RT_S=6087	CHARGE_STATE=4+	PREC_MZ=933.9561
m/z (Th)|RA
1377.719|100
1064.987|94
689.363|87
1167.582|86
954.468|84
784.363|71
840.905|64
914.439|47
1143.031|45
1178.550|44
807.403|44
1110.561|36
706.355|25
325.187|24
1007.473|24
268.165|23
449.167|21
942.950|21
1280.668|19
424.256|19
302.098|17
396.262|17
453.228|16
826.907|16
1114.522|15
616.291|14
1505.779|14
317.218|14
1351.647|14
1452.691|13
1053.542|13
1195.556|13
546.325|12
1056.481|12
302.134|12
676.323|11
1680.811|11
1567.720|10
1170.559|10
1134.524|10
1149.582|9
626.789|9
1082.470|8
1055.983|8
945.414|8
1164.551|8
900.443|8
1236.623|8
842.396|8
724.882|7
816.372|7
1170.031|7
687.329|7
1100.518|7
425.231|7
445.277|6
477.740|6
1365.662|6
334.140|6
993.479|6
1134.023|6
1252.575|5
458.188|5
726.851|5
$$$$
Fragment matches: 268.165 = PLG internal, 302.098 = GED internal, 317.218 = y3, 325.187 = VGAP internal, 334.140 = FGE internal, 424.256 = PLGGV internal, 425.231 = a4, 445.277 = y4, 449.167 = FGED internal, 453.228 = b4, 477.740 = y8^2, 546.325 = y5, 616.291 = b5, 626.789 = b11^2, 676.323 = b12^2, 687.329 = b6, 689.363 = y13^2, 706.355 = y6, 724.882 = y14^2, 726.851 = b13^2, 784.363 = b14^2, 807.403 = y7, 816.372 = b7, 840.905 = b15^2, 914.439 = b16^2, 942.950 = b17^2, 945.414 = b8, 954.468 = y8, 1007.473 = b18^2, 1053.542 = y9, 1055.983 = b19-18^2, 1056.481 = b19-18^2 isotope, 1064.987 = b19^2, 1082.470 = b9, 1110.561 = y10, 1114.522 = b20^2, 1134.023 = b21-18^2, 1134.524 = b21-18^2 isotope, 1143.031 = b21^2, 1149.582 = y11-18, 1167.582 = y11, 1178.550 = b22^2, 1195.556 = b10, 1252.575 = b11, 1280.668 = y12, 1351.647 = b12, 1377.719 = y13, 1452.691 = b13, 1505.779 = y15, 1567.720 = b14, 1680.811 = b15
Assignment: MALHYAEEHLGVTDIFGEDVGAPLGGVFTC[+57.0215]TQGLK - 99%
PTMs: carbamidomethylation on C30; Formula: C166H254N42O52S2; Explained intensity: 92%; Bond coverage: 29 of 34; Source protein: 2-oxoisovalerate dehydrogenase complex, E1 component, beta subunit (MXAN_4565, Q1D3P0)

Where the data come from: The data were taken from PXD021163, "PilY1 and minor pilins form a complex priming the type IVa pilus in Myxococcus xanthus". The sample originates from Myxococcus xanthus DK 1622. The sample: strain: DK1622 derivative. The protease here was trypsin. Acquisition instrument: Q Exactive.